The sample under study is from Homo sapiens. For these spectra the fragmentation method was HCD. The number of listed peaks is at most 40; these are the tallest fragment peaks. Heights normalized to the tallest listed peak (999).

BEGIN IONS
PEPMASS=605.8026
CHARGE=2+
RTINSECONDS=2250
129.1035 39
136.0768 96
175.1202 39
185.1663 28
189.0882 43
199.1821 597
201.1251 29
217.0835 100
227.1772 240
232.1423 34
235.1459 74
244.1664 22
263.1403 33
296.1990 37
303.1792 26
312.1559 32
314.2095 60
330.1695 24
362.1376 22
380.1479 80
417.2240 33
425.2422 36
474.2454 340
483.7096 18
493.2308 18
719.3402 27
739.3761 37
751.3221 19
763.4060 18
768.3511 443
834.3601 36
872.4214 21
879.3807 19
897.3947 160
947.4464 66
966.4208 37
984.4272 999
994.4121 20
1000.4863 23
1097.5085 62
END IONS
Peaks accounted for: 175.1202 is y1 +R | 232.1423 is y2 +G | 303.1792 is y3 +A | 417.2240 is y4 +N | 474.2454 is y5 +G | 768.3511 is y7 +YM | 897.3947 is y8 +E | 984.4272 is y9 +S | 1097.5085 is y10 +L | 227.1772 is b2 +LL | 314.2095 is b3 +S | 751.3221 is y7-NH3 | 879.3807 is y8-H2O | 966.4208 is y9-H2O | 483.7096 is y9-H2O++ | 296.1990 is b3-H2O | 425.2422 is b4-H2O | 199.1821 is a2 | 189.0882 is internal-SE-CO | 201.1251 is internal-LS | 217.0835 is internal-SE | 312.1559 is internal-LSE-H2O | 330.1695 is internal-LSE | 362.1376 is internal-SEY-H2O | 380.1479 is internal-SEY | 493.2308 is internal-LSEY | 136.0768 is immonium Y
Proposed peptide: LLSEYMGNAGR
Probability correct: 99%
Other contenders: none in contention
Mods: none | Error: +7.8 ppm | Intensity explained: 89% | Backbone bonds with an ion: 9 of 10 | Order not shown by the fragments: Y5-M6